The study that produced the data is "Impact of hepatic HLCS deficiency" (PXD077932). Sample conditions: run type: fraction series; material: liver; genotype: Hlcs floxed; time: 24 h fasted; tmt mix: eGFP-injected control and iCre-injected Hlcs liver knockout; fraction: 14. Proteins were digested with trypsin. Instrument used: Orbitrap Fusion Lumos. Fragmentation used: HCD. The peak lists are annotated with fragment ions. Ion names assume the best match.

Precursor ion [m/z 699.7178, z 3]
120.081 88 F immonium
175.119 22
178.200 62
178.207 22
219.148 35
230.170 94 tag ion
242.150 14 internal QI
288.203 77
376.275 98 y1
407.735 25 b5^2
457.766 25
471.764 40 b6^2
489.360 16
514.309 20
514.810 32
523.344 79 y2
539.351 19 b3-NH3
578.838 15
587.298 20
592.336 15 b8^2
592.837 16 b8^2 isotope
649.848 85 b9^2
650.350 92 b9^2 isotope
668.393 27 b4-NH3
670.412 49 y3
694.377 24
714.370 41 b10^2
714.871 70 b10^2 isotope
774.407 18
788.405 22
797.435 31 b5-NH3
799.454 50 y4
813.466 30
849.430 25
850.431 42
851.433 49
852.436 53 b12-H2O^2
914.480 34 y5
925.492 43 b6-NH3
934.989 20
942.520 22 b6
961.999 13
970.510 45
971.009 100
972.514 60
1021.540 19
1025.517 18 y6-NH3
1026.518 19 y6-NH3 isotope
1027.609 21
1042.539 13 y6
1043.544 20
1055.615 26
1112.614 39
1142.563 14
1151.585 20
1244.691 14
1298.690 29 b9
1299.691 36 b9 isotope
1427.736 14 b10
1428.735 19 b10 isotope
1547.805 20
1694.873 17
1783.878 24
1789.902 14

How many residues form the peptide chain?
The peptide has 13 residues.

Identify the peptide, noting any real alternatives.
- (tmt)-GLREEQIQDEFFK(tmt) [0.99]

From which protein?
Damage-control phosphatase ARMT1 (Armt1, A6H630), residues 170 to 182.